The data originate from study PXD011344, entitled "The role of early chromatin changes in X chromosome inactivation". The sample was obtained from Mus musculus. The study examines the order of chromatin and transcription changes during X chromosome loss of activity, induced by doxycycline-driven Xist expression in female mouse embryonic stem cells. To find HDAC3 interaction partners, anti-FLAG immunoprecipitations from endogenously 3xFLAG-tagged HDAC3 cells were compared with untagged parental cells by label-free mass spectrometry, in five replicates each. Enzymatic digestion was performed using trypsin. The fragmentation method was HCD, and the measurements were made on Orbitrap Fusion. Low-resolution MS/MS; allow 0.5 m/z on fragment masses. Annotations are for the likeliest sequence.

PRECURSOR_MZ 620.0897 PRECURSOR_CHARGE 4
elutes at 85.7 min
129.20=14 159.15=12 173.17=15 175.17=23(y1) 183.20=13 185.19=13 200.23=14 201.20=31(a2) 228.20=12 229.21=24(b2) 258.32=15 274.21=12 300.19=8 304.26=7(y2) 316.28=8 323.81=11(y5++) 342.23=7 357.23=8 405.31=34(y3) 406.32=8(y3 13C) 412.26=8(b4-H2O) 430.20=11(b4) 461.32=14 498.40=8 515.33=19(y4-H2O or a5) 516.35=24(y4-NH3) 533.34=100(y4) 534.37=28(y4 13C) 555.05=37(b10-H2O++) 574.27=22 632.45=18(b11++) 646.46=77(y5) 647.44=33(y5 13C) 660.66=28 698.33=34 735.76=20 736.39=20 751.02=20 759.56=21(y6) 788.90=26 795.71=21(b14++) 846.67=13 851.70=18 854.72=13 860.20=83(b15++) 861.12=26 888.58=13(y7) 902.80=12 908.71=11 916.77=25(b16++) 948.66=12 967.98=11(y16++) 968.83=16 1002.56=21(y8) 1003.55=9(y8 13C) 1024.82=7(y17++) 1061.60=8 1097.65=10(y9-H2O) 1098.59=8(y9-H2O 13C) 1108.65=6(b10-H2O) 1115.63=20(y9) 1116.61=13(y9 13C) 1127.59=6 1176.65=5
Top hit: LDNSLDILKNHVLNELIQTER
Certainty: confident
Elemental formula: C107H181N31O36
Intensity explained: 61%
Bond coverage: 13 of 20
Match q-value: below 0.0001
From protein: Mcf.2 transforming sequence (Mcf2, Q8BLE2)
Position in protein: 590-610
Organism: Mus musculus
Neutral mass: 2476.330 Da
Order not fixed by the main ion series: L1-D2, N3-S4, D6-H11